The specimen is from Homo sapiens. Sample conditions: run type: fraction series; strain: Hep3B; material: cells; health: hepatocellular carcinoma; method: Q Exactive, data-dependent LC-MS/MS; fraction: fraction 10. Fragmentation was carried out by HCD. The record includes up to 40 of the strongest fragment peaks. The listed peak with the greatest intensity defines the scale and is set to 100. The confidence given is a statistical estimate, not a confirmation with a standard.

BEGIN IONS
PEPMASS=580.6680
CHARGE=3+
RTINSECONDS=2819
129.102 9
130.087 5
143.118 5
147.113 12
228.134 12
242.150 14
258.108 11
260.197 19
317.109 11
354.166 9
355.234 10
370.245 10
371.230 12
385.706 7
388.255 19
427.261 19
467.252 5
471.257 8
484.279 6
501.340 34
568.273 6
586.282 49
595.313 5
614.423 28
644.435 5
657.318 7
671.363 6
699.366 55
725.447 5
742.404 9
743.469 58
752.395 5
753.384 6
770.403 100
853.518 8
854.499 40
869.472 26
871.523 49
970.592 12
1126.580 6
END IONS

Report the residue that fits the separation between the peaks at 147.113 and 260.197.
The residue mass of leucine or isoleucine (L/I) is 113.084, which matches the gap of 113.084.

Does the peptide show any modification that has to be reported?
No, none to report.

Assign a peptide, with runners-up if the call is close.
KDQVDIAVQELLQLK, probability 99%

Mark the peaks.
y1-18 at 129.102 | y1-17 at 130.087 | y1 at 147.113 | int. QV at 228.134 | int. LQ at 242.150 | int. QE at 258.108 | y2 at 260.197 | int. LLQ at 355.234 | y3-18 at 370.245 | y3-17 at 371.230 | b7^2 at 385.706 | y3 at 388.255 | y7-18^2 at 427.261 | b4 at 471.257 | int. QELL at 484.279 | y4 at 501.340 | b5-18 at 568.273 | b5 at 586.282 | y5 at 614.423 | b6 at 699.366 | y6 at 743.469 | b7-18 at 752.395 | b7-17 at 753.384 | b7 at 770.403 | y7-18 at 853.518 | y7-17 at 854.499 | b8 at 869.472 | y7 at 871.523 | y8 at 970.592 | b10 at 1126.580

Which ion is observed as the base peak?
The peak at m/z 770.403 is the ion b7, which here means the first 7 residues (KDQVDIA), charge 1+.